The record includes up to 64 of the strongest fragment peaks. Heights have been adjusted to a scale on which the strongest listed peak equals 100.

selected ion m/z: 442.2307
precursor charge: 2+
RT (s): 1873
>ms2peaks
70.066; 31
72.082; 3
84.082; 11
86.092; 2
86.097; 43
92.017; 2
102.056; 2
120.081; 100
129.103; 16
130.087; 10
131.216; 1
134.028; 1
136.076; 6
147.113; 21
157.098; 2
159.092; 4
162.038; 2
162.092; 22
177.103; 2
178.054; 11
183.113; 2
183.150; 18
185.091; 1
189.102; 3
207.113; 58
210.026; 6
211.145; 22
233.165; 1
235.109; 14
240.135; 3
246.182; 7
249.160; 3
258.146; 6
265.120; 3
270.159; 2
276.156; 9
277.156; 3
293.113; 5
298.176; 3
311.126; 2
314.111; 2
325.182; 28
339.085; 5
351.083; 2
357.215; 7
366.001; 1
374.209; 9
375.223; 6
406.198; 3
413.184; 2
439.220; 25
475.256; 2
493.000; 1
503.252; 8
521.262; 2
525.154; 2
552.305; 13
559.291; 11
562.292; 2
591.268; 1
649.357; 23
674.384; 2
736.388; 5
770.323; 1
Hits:
#1 FSPLYEK 99%
Elemental formula: C43H62N8O12
Precursor error: -2.1 ppm
Backbone bonds with an ion: 6 of 6
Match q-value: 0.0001
From protein: Nucleosome assembly protein (FUG_LOCUS343219, A0A2H3HCM5)
Residues: 122-128
Species: Gibberella zeae
Observed mass: 882.447 Da
Order not fixed by the main ion series: none
Fragment ions: 147.113 is y1, 276.156 is y2, 439.220 is y3, 552.305 is y4, 649.357 is y5, 325.182 is y5(2+), 736.388 is y6, 235.109 is b2, 129.103 is y1-18, 130.087 is y1-17, 258.146 is y2-18, 207.113 is a2, 157.098 is internal SP-28, 183.150 is internal PL-28, 185.091 is internal SP, 211.145 is internal PL, 249.160 is internal LY-28, 265.120 is internal YE-28, 277.156 is internal LY, 293.113 is internal YE, 298.176 is internal SPL, 374.209 is internal PLY, 406.198 is internal LYE, 503.252 is internal PLYE, 70.066 is P immonium, 84.082 is K-17 immonium, 86.097 is L/I immonium, 102.056 is E immonium, 120.081 is F immonium, 136.076 is Y immonium

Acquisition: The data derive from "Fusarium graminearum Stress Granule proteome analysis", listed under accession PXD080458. Species sampled: Fusarium graminearum. Conditions of this sample: extract: stress granule-enriched fraction. Cleavage enzyme: trypsin. Acquired on Q Exactive.